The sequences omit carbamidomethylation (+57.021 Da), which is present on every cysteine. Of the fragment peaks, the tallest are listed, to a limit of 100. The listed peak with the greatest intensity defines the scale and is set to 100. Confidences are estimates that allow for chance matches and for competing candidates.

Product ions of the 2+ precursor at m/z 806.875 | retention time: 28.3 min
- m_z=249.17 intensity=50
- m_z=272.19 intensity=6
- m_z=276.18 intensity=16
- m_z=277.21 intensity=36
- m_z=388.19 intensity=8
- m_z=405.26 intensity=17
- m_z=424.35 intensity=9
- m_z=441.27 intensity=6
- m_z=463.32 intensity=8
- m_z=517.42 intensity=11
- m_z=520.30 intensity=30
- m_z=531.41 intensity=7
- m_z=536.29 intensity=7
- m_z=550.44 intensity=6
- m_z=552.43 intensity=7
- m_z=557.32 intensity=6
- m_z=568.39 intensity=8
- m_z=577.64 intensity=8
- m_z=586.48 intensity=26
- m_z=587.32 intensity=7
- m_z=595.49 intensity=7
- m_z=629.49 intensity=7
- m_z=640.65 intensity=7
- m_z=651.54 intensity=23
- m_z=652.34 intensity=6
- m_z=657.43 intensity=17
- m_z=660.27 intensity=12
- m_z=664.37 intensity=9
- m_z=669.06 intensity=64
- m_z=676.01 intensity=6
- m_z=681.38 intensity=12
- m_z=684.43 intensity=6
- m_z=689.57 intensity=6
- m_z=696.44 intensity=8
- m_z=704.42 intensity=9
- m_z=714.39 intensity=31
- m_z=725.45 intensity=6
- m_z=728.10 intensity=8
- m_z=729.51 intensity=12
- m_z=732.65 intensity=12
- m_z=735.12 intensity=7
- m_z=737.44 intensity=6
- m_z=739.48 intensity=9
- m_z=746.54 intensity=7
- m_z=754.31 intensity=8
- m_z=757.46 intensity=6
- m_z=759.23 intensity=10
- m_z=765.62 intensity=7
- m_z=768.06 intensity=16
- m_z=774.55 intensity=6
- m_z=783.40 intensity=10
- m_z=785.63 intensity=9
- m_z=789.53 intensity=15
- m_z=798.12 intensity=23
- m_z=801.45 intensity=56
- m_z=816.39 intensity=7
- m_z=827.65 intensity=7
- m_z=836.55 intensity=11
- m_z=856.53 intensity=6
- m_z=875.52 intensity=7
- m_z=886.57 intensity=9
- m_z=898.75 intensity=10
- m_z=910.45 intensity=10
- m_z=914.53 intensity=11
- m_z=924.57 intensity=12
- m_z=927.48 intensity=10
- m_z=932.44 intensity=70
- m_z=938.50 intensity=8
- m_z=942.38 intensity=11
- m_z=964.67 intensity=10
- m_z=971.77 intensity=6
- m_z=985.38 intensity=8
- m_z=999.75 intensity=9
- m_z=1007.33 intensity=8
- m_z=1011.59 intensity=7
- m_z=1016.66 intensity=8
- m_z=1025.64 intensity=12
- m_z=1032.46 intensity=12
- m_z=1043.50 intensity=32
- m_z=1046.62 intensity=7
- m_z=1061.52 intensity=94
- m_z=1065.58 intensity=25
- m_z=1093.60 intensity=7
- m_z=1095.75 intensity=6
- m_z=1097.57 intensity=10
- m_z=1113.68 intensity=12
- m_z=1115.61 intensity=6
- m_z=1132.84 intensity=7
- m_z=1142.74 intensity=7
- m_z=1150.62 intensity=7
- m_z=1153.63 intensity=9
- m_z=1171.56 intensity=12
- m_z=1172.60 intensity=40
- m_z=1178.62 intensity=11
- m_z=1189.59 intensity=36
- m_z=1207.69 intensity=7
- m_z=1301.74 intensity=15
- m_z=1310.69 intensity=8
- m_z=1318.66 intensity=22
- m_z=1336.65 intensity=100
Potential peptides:
#1 YIFQEMSGHGGTTGK (confidence 99%)
Monoisotopic mass: 1611.7351 Da
Backbone bonds with an ion: 10 of 14
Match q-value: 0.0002
Measured neutral mass: 1611.735 Da
Labelled peaks: y13 = 1336.65 | y11 = 1061.52 | y10 = 932.44 | y13^2 = 669.06 | y9 = 801.45 | a2 = 249.17 | y12 = 1189.59 | b2 = 277.21 | y8 = 714.39 | y6 = 520.30 | a9 = 1065.58 | p-H2O^2 = 798.12 | y13-H2O = 1318.66 | y7 = 657.43 | b5 = 681.38 | y12-H2O = 1171.56 | y9-H2O = 783.40 | b5-NH3 = 664.37 | b3 = 424.35 | y5 = 463.32 | b8-H2O = 938.50 | y4-H2O = 388.19 | y8-H2O = 696.44 | b9 = 1093.60 | b4 = 552.43 | b11 = 1207.69 | y11^2 = 531.41 | b10 = 1150.62

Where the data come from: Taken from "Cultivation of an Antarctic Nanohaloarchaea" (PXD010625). Recorded for this sample: run type: fraction series; organism: Candidatus Nanohaloarchaeum antarcticus with Halorubrum lacusprofundi (enrichment co-culture); material: cells (whole cell protein extract); extract: SDS-PAGE gel slice, in-gel trypsin digest; fraction: gel slice 52-95 kDa. Proteins were digested with trypsin. Instrument for these spectra: Orbitrap Fusion Lumos. Fragment masses are of low resolution, good to about 0.5 m/z.